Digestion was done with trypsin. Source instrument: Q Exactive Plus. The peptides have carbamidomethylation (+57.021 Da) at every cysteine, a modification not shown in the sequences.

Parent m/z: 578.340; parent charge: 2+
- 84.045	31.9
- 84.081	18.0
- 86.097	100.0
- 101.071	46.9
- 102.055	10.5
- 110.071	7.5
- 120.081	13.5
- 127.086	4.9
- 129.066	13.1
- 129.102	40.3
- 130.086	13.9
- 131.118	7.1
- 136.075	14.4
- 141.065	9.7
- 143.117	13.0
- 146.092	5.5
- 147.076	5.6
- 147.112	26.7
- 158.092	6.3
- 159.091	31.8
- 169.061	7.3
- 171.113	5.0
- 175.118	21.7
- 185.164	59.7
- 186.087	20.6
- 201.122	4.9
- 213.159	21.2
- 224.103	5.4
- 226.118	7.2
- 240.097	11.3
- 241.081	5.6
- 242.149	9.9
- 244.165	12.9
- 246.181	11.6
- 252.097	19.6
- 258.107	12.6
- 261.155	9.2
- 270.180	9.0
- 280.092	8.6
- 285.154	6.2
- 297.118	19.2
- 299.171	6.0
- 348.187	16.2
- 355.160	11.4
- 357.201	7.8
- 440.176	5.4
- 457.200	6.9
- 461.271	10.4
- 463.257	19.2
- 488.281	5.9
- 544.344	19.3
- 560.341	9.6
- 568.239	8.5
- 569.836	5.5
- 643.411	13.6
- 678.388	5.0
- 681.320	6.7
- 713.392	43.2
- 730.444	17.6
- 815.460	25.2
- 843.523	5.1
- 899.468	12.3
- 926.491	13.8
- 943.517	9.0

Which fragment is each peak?
| m/z | ion |
|---|---|
| 147.112 | y1 |
| 246.181 | y2 |
| 544.344 | y5 |
| 643.411 | y6 |
| 815.460 | y8 |
| 943.517 | y9 |
| 213.159 | b2 |
| 129.102 | y1-H2O |
| 130.086 | y1-NH3 |
| 926.491 | y9-NH3 |
| 463.257 | y9-H2O^2 |
| 185.164 | a2 |
| 285.154 | int(VGQ) |
| 299.171 | int(LQG) |
| 84.045 | imm. Q-NH3 |
| 84.081 | imm. K-NH3 |
| 86.097 | imm. L/I |
| 101.071 | imm. Q |

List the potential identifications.
VLQGDVGQIVK (high)

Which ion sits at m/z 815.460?
The ion observed at m/z 815.460 is y8. It represents the last 8 residues (GDVGQIVK), charge 1+.

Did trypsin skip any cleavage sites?
Zero missed sites.